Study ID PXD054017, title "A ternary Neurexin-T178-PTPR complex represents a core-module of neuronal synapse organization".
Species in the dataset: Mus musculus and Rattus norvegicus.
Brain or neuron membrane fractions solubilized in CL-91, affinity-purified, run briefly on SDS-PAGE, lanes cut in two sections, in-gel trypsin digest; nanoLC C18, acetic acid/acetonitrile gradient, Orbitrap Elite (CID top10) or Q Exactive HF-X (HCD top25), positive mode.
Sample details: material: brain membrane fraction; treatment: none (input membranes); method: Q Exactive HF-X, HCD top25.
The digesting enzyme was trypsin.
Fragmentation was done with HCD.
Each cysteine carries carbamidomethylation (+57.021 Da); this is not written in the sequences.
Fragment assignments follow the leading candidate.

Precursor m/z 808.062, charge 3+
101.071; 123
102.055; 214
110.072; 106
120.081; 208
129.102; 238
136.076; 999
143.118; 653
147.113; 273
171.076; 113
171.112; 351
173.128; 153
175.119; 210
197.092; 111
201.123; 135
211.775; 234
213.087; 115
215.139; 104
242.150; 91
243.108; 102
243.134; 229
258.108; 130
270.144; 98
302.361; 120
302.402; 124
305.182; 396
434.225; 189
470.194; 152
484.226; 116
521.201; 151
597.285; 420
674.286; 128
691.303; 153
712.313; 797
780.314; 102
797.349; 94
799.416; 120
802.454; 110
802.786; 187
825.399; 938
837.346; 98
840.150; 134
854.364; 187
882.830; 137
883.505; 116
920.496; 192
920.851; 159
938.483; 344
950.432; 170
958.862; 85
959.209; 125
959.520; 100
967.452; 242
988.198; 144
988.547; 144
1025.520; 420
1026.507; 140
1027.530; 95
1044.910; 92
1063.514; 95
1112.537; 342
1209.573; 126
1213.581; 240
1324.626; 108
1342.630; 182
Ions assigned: imm Q (101.071); imm E (102.055); y1-H2O (129.102); imm Y (136.076); a2 (143.118); y1 (147.113); b2 (171.112); internal SL-CO (173.128); internal SL (201.123); internal LE-CO (215.139); internal NQ (243.108); internal LE (243.134); y3 (305.182); y4 (434.225); internal YDNQ (521.201); y5 (597.285); b6-NH3 (674.286); b6 (691.303); y6 (712.313); y7 (825.399); b7-NH3 (837.346); b7 (854.364); y8 (938.483); b8-NH3 (950.432); b8 (967.452); y9 (1025.520); y9 13C (1026.507); b9-NH3 (1063.514); y10 (1112.537); b10 (1209.573); y11 (1213.581); y12-H2O (1324.626); y12 (1342.630)
Proposed sequence: AVYDNQYLLETSSLLDYEGTK - 99%
Molecular formula: C108H164N24O39 | Calculated monoisotopic mass: 2421.1588 Da | Intensity explained: 70% | Bonds covered: 15 of 20 | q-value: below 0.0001 | Precursor neutral mass: 2421.164 Da | Residues the ladder does not order: A1-V2, Y3-Q6, G19-T20